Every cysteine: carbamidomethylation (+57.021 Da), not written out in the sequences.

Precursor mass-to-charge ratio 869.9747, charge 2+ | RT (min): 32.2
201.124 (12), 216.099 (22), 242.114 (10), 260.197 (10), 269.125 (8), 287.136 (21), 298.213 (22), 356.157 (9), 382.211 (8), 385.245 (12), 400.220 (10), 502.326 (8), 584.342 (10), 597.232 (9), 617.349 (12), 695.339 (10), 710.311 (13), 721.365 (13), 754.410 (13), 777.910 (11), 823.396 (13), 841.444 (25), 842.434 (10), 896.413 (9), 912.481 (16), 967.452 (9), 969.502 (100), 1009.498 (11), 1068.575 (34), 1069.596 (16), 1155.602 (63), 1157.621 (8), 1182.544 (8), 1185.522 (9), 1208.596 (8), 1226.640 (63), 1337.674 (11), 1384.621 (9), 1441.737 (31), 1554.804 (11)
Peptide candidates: {"ALLSQASVGASHDELLK": "very high, 99%"}
Molecular formula: C75H127N21O26
Monoisotopic mass: 1737.9261 Da
Matched intensity: 76%
Bonds covered: 13 of 16
Neutral mass: 1737.935 Da
Specificity: one end was not made by the enzyme
Residues whose order the peaks leave open: A1-L2, E14-L15, L16-K17
Fragment ions:
* 969.502 = y9
* 1226.640 = y12
* 1155.602 = y11
* 1068.575 = y10
* 1441.737 = y14
* 841.444 = y7
* 216.099 = SQ internal
* 298.213 = b3
* 287.136 = SQA internal
* 912.481 = y8
* 721.365 = y14^2
* 754.410 = y6
* 617.349 = y5
* 201.124 = LS internal
* 385.245 = b4
* 1337.674 = y13-NH3
* 1554.804 = y15
* 777.910 = y15^2
* 260.197 = y2
* 400.220 = LSQA internal
* 584.342 = b6
* 502.326 = y4
* 269.125 = SQA-H2O internal

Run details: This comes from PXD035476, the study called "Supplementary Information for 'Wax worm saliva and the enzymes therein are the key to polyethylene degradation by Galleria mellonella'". The sample originates from Galleria mellonella. Experimental condition: material: saliva; time: larva; medium: beeswax. Proteins were digested with trypsin. Mass spectrometer used: Q Exactive HF.